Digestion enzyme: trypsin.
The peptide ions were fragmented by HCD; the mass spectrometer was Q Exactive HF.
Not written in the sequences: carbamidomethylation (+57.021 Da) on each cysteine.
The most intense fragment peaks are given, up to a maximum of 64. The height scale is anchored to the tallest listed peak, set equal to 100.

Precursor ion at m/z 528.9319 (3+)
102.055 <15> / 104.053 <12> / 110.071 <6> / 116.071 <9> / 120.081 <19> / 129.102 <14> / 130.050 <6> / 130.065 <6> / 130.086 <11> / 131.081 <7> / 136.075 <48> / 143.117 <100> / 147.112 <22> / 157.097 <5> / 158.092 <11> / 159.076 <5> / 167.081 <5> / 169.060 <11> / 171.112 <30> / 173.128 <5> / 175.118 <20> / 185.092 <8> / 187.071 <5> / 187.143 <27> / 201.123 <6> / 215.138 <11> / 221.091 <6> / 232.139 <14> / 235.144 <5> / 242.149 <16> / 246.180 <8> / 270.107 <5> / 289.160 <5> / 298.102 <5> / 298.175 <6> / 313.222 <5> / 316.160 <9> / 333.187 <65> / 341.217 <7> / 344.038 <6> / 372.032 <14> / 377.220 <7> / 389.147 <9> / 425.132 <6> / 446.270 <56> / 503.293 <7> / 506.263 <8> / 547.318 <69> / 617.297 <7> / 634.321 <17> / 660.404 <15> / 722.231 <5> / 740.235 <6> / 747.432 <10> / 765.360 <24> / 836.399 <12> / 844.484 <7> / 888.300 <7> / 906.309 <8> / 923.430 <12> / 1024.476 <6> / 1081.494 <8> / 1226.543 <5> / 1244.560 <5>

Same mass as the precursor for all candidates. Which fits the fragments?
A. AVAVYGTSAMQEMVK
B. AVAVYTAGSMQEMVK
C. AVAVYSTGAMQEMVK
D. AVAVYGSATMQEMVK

It is A, AVAVYGTSAMQEMVK. b and y ions matched: 14 for A, 11 for B, 12 for C and 12 for D.

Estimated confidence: secure
Annotation: 102.06 -> imm(E), 104.05 -> imm(M), 129.10 -> y1-H2O, 130.09 -> y1-NH3, 136.08 -> imm(Y), 143.12 -> a2, 147.11 -> y1, 171.11 -> b2, 242.15 -> b3, 246.18 -> y2, 313.22 -> a4, 341.22 -> b4, 377.22 -> y3, 389.15 -> MQE internal, 506.26 -> y4, 617.30 -> y5-NH3, 634.32 -> y5, 765.36 -> y6, 836.40 -> y7, 923.43 -> y8, 1024.48 -> y9, 1081.49 -> y10, 1226.54 -> y11-H2O, 1244.56 -> y11